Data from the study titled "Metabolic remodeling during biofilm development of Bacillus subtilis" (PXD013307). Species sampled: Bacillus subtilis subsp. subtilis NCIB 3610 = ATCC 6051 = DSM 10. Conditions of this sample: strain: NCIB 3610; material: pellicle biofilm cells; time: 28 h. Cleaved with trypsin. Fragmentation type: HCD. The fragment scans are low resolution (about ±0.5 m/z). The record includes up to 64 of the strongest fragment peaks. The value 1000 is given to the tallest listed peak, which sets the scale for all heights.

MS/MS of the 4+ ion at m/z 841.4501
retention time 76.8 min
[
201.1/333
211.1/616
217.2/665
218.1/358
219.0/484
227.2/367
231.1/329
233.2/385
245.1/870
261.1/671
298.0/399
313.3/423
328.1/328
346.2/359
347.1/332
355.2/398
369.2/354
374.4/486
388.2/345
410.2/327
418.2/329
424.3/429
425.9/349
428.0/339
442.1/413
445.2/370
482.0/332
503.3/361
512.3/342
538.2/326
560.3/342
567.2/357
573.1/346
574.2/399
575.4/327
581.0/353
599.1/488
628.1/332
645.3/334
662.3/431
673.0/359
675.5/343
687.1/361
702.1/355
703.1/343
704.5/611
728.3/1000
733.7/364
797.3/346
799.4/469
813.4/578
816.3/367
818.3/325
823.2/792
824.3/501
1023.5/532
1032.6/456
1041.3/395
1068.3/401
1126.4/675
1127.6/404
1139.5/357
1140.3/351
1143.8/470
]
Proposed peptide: LLVNEQLNVPLIGFSGAPFTLASYMIEGGPSK (highly likely, 90%)
Chemical formula: C155H244N36O45S | Theoretical neutral mass: 3361.7632 Da | Mass error: +2.4 ppm | Intensity explained: 14% | Observed mass: 3361.771 Da | Stretches of unproven order: V3-V9, P10-L21, S23-Y24, G29-K32
Peak labels: 1023.5 = b_9 | 1068.3 = y_10 | 574.2 = y_6 | 298.0 = a_3 | 445.2 = y_5 | 227.2 = b_2 | 687.1 = y_7 | 1139.5 = y_11 | 388.2 = y_4 | 818.3 = y_8